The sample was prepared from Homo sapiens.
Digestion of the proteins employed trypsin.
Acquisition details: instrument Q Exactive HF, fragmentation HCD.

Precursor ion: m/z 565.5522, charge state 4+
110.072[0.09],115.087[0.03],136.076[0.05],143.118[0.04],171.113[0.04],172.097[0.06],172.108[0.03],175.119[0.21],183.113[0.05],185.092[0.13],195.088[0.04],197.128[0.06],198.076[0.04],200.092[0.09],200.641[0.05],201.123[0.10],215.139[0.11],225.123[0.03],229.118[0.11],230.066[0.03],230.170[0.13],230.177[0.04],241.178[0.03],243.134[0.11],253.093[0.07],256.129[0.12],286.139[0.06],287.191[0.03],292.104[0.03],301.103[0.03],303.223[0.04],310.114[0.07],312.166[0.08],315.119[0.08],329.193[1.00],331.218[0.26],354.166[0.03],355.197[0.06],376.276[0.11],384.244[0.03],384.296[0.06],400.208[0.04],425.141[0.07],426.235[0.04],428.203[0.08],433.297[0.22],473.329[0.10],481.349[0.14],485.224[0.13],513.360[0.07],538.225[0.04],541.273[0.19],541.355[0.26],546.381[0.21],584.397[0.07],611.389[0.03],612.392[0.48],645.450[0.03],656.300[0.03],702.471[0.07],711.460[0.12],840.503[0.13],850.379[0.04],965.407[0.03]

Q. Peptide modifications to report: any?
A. Yes, this peptide carries a TMT 6/10/11-plex tag on the N-terminus.

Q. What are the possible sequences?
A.
1. (tmt)-TPLAVELEVLDGHDPDPGR (99%)

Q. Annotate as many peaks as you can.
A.
110.072	imm. H
143.118	internal AV-CO
171.113	internal AV
175.119	y1
195.088	internal GH
201.123	internal VE-CO
215.139	internal EL-CO
225.123	internal EL-H2O
229.118	internal VE
230.170	cleaved tag
243.134	internal EL
253.093	internal HD
286.139	internal LDG
303.223	a1
310.114	internal DGH
312.166	y3-NH3
329.193	y3
331.218	b1
425.141	internal DGHD
513.360	a3
541.273	y5
541.355	b3
584.397	a4
612.392	b4
656.300	y6
711.460	b5
840.503	b6
850.379	y8
965.407	y9

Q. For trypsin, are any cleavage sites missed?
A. Missed cleavages: none.

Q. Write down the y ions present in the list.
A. y1, y3, y5, y6, y8 and y9.

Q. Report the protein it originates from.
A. Acyl-coenzyme A thioesterase 1 (ACOT1, Q86TX2), residues 100 to 118; the same sequence is also encoded elsewhere (other genes: 1).

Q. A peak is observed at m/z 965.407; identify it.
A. At m/z 965.407: y9, corresponding to the last 9 residues (DGHDPDPGR), charge 1+.